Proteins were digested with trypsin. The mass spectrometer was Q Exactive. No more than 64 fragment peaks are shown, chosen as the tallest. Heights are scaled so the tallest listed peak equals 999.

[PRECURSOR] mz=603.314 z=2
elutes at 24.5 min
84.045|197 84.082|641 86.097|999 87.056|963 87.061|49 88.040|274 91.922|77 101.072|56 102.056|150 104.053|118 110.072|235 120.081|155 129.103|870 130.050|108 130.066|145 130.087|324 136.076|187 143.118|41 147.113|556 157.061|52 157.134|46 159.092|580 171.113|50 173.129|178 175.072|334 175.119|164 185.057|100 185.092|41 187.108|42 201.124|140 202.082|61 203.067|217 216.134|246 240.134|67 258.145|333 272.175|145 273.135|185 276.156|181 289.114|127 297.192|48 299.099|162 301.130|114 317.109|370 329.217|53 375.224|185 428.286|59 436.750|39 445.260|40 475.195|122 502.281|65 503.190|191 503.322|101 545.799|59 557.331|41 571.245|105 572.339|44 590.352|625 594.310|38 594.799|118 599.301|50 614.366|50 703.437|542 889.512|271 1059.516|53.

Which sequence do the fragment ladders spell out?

The neutral mass of the precursor (m/z 603.314, 2+) is 1204.613 Da.

With water plus a proton (19.018) as the starting point, the y ladder from the C-terminus reads:
y1 147.113: +128.095 = K
y2 276.156: +129.043 = E
y3 375.224: +99.068 = V
y4 503.322: +128.098 = K
y5 590.352: +87.030 = S
y6 703.437: +113.085 = L/I
y7 889.512: +186.075 = W
Intact peptide (MH+) less the final y ion: 316.11 = a gap (residues unknown)

b series read N-terminus first; origin at a proton (1.007):
b2 203.067: +202.060 = a gap that may be A + M, or D + S (this step gives no order)
b3 317.109: +114.042 = N
b4 503.190: +186.081 = W
b? 1059.516: +556.326 = a gap (residues unknown)
Interval from the last b ion to the full peptide (MH+ less H2O): 128.09 = K

The steps fix <gap 202.060>NWLSKVEK, where a mass stands for residues that they leave open. Any L could be I.

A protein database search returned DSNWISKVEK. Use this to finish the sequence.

- DS: calculated 202.059, observed 202.060
The whole peptide comes to 1204.609 Da, against 1204.613 measured.

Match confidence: 0.99
Identified fragments: 86.097 is imm. L/I, 87.056 is imm. N, 129.103 is y1-H2O, 84.082 is imm. K-NH3, 590.352 is y5, 159.092 is imm. W, 147.113 is y1, 703.437 is y6, 317.109 is b3, 175.072 is a2, 258.145 is y2-H2O, 130.087 is y1-NH3, 88.040 is a1, 889.512 is y7, 216.134 is int(SK), 203.067 is b2, 84.045 is imm. E-H2O, 503.190 is b4, 375.224 is y3, 273.135 is int(NW-CO), 276.156 is y2, 173.129 is int(IS-CO), 299.099 is b3-H2O, 102.056 is imm. E, 201.124 is int(IS), 289.114 is a3, 475.195 is a4, 594.799 is parent-NH3^2, 301.130 is int(NW), 503.322 is y4, 185.057 is b2-H2O, 502.281 is y8^2, 202.082 is int(SN), 428.286 is int(ISKV), 545.799 is y9^2, 1059.516 is b9, 329.217 is int(ISK), 572.339 is y5-H2O, 445.260 is y7^2, 436.750 is y7-NH3^2, 594.310 is parent-H2O^2